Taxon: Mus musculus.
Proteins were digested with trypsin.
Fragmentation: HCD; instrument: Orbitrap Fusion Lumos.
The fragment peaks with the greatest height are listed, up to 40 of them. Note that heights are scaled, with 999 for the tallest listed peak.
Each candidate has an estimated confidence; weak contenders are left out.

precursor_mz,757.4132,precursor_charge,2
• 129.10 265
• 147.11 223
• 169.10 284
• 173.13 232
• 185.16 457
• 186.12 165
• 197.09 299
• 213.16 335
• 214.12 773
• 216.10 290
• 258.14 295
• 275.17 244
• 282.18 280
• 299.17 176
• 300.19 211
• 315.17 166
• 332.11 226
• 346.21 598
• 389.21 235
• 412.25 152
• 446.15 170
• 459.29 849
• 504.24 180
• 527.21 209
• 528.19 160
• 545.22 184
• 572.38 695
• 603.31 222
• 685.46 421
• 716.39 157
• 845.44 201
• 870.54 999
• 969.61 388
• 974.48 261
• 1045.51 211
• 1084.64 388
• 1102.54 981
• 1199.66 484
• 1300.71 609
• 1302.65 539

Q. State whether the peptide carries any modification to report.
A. The answer is no.

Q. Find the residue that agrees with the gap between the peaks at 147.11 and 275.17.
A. Gap 128.06: glutamine (Q), residue mass 128.06.

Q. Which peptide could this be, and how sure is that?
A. {"VNTDDVNAIILAQK": 0.99}

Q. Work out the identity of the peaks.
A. y1-18 = 129.10; y1 = 147.11; a2 = 186.12; b2-17 = 197.09; b2 = 214.12; NT internal = 216.10; y2-17 = 258.14; y2 = 275.17; NAI internal = 299.17; b3 = 315.17; TDD internal = 332.11; y3 = 346.21; NAII internal = 412.25; NTDD internal = 446.15; y4 = 459.29; b5-18 = 527.21; b5-17 = 528.19; b5 = 545.22; y5 = 572.38; y6 = 685.46; y8 = 870.54; y9 = 969.61; y10 = 1084.64; y11 = 1199.66; y12 = 1300.71

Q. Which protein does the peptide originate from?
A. KxDL motif-containing protein 1 (Kxd1, Q80XH1), residues 19 to 32.

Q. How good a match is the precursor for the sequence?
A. The calculated m/z is 757.4147, so the error is -1.9 ppm.

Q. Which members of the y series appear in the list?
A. y1, y2, y3, y4, y5, y6, y8, y9, y10, y11 and y12.

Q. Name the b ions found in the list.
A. b2, b3 and b5.